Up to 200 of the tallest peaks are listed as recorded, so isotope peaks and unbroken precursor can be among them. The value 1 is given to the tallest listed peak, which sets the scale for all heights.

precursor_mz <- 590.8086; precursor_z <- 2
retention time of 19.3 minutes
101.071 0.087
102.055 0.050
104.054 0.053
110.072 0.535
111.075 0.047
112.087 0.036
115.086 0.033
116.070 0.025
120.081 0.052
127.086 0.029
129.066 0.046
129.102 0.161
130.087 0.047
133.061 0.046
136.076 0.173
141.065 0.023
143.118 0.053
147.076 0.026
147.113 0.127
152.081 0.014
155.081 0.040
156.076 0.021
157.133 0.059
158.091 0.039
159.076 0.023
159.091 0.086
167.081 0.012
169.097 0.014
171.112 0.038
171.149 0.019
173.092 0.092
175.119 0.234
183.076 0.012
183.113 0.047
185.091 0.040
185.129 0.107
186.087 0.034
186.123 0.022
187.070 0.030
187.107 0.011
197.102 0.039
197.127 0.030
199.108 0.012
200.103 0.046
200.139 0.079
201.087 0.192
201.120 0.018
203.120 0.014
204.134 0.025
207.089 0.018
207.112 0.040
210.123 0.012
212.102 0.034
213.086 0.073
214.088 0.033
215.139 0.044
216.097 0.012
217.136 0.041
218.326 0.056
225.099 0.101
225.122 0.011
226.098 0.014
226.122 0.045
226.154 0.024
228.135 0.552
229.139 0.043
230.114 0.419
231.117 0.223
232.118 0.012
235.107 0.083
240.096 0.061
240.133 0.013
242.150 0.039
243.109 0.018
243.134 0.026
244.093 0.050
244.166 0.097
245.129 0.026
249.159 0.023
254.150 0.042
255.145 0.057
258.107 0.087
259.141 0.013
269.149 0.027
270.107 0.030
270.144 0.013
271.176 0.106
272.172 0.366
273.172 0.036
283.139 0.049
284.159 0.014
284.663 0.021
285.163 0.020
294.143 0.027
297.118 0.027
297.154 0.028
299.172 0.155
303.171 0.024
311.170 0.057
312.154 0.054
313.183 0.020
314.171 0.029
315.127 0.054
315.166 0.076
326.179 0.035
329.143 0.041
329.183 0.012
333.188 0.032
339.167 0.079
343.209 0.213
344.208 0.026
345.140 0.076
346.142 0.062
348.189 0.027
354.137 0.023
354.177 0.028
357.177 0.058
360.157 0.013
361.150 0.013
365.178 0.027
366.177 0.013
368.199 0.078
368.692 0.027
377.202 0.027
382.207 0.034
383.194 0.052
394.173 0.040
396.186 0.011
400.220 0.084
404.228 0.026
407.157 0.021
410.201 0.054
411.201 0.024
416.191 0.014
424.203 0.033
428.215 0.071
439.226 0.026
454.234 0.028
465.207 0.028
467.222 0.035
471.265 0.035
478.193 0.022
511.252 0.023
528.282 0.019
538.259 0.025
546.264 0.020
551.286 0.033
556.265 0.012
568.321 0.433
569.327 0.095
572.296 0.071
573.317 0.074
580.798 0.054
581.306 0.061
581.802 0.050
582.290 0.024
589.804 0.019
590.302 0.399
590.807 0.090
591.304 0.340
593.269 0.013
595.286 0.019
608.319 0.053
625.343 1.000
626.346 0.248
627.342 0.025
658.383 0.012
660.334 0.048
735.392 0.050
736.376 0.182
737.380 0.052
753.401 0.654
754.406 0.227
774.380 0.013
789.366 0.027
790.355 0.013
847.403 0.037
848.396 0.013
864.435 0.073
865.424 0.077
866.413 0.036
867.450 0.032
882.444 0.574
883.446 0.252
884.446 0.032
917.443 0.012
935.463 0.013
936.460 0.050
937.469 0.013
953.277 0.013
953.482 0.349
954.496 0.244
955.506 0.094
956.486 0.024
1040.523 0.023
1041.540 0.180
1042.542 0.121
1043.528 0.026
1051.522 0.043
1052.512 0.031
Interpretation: GGLAEQGPQAPR
Est. probability: 0.99
Calculated monoisotopic mass: 1179.5996 Da
Bonds covered: 9 of 11
Order not shown by the fragments: G1-L3
Peaks accounted for:
y1 175.119
y2 272.172
y3 343.209
y4 471.265
y5 568.321
y6 625.343
y7 753.401
y7²⁺ 377.202
y8 882.444
y9 953.482
b3 228.135
b4 299.172
b5 428.215
y1-NH3 158.091
y2-NH3 255.145
y3-NH3 326.179
y6-NH3 608.319
y7-NH3 736.376
y7-NH3²⁺ 368.692
y8-H2O 864.435
y8-NH3 865.424
y9-H2O 935.463
y9-NH3 936.460
b3-H2O 210.123
b5-H2O 410.201
b6-H2O 538.259
b7-H2O 595.286
a3 200.139
a4 271.176
a5 400.220
precursor-NH3²⁺ 582.290
precursor²⁺ 590.807
int GP-CO 127.086
int GL-CO 143.118
int GP 155.081
int LA-CO 157.133
int AP 169.097
int GL 171.112
int AE-CO 173.092
int AE-H2O 183.076
int LA 185.129
int QG 186.087
int QA 200.103
int AE 201.087
int EQ-CO 230.114
int EQ-H2O 240.096
int GLA 242.150
int EQ 258.107
int QGP 283.139
int PQA 297.154
int LAE 314.171
int AEQ 329.143
int GPQA 354.177
int QGPQ 411.201
Q immonium 101.071
E immonium 102.055
R-NH3 immonium 112.087
b3 iso1 229.139
y2 iso1 273.172
y5 iso1 569.327
y6 iso1 626.346
y7-NH3 iso1 737.380
y7 iso1 754.406
y8 iso1 883.446
y8 iso2 884.446
y9-NH3 iso1 937.469

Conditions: For digestion, trypsin was used. Instrument for these spectra: Q Exactive.